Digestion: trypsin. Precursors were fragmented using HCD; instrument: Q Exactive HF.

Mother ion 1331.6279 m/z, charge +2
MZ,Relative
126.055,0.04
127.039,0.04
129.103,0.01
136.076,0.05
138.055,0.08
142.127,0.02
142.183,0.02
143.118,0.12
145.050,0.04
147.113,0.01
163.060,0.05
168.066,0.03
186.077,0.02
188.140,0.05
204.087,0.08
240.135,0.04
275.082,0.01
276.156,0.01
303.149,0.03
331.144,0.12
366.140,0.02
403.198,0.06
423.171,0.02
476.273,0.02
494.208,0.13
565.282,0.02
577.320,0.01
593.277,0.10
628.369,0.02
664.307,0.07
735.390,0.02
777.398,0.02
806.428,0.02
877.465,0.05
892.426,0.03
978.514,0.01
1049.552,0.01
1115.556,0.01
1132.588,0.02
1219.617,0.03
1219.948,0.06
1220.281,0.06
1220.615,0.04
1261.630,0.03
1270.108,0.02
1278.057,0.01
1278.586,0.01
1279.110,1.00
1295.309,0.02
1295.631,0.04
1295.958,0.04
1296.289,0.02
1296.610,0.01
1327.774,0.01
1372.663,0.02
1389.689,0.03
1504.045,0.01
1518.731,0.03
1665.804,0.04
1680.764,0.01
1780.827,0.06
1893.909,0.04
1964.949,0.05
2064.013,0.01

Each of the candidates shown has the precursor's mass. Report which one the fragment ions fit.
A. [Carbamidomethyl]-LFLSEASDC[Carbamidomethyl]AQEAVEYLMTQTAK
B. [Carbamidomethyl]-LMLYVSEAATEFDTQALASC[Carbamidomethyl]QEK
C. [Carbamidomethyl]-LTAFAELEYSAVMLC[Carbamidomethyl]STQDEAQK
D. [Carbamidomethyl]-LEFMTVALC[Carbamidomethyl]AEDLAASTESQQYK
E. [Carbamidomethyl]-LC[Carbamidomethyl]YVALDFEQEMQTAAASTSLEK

[Carbamidomethyl]-LC[Carbamidomethyl]YVALDFEQEMQTAAASTSLEK, listed as E. Counting the matched b and y ions gives 1 for A, 2 for B, 1 for C, 1 for D and 13 for E.

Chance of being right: 0.90
Peak annotations: y1 147.113 | y2 276.156 | y4 476.273 | y5 577.320 | y7 735.390 | y8 806.428 | y9 877.465 | y10 978.514 | b2 331.144 | b3 494.208 | b4 593.277 | b6 777.398 | b7 892.426 | y1-H2O 129.103 | b10-H2O 1278.586 | a1 143.118 | a2 303.149 | a4 565.282 | int C[Carbamidomethyl]YV 423.171 | immonium Y 136.076